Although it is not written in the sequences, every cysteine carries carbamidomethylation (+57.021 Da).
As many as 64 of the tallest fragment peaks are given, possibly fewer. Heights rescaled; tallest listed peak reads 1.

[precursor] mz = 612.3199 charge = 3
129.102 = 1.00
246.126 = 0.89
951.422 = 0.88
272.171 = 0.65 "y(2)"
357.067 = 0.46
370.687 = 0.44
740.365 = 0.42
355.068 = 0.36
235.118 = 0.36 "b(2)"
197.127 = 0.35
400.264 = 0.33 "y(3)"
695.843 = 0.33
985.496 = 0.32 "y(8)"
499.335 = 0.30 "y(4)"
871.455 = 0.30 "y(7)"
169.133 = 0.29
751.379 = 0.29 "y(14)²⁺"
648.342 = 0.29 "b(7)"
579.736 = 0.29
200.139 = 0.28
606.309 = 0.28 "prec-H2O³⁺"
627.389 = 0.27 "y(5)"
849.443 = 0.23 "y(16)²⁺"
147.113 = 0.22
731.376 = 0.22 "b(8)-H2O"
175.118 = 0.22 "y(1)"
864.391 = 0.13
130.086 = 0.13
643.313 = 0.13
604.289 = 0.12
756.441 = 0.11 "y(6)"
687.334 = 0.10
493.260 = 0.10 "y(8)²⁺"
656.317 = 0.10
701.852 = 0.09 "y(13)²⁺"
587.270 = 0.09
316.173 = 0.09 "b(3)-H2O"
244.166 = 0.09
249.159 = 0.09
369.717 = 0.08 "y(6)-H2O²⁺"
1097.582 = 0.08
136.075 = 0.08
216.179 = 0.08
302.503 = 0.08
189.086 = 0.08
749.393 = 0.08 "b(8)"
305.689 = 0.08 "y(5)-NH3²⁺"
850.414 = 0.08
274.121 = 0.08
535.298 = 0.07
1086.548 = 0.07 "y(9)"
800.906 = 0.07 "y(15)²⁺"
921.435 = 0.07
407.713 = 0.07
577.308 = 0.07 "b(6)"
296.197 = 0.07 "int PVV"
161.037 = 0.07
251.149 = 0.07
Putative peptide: HPVVSGATTNDEQVKPR
Confidence: very high
Competing matches: none found
Modified residues: none; Formula: C77H127N25O27; Theoretical neutral mass: 1833.9333 Da; Error: +2.5 ppm; Bond coverage: 15 of 16; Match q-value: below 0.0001; Observed mass: 1833.938 Da

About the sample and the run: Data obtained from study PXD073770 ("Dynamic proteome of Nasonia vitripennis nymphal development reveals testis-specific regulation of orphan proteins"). This sample is of Nasonia vitripennis origin. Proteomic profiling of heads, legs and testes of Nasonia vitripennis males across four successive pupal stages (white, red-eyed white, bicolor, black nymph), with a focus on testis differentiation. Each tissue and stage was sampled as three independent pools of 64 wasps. Tissues crushed in liquid nitrogen, lysed in PBS with 0.1% SDS and protease inhibitors; 15 µg short-run SDS-PAGE, single band in-gel reduced, alkylated, trypsin-digested; label-free nanoLC-MS/MS on Q Exactive HF. Cleavage enzyme: trypsin. Acquisition instrument: Q Exactive HF.